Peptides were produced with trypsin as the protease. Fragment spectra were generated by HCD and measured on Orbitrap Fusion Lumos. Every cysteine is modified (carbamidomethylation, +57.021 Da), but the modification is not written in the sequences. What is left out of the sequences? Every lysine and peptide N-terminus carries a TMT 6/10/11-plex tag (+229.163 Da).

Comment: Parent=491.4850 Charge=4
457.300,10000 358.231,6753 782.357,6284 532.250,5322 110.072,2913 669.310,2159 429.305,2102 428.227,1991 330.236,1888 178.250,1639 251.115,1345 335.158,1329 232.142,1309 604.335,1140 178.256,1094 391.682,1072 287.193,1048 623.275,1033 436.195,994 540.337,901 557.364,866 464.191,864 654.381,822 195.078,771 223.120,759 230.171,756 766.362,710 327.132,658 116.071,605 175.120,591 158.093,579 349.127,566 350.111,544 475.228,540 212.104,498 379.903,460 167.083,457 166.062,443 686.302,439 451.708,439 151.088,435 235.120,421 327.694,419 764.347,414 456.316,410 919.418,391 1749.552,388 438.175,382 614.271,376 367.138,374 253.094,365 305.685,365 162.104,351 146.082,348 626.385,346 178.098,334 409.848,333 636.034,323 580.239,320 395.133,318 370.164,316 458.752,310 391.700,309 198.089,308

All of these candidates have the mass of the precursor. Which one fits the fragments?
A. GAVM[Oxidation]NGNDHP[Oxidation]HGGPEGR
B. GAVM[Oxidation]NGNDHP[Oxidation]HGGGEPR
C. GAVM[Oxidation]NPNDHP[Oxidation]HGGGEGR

GAVM[Oxidation]NPNDHP[Oxidation]HGGGEGR, labeled C. Matched b and y ions per candidate: 7 for A, 6 for B and 14 for C.

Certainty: high, 90%
Peak annotations: imm H 110.072, y1-17 158.093, y1 175.120, NP internal 212.104, HP[Oxidation]-28 internal 223.120, tag ion 230.171, y2 232.142, HP[Oxidation] internal 251.115, DH internal 253.094, b1 287.193, PND internal 327.132, a2 330.236, y7^2 335.158, b2 358.231, NDH internal 367.138, y8^2 391.682, a3 429.305, b3 457.300, PNDH internal 464.191, y5 475.228, y6 532.250, b4-64 540.337, b4 604.335, y12-18^2 614.271, y12^2 623.275, b5-64 654.381, y7 669.310, y8-18 764.347, y8 782.357, y9 919.418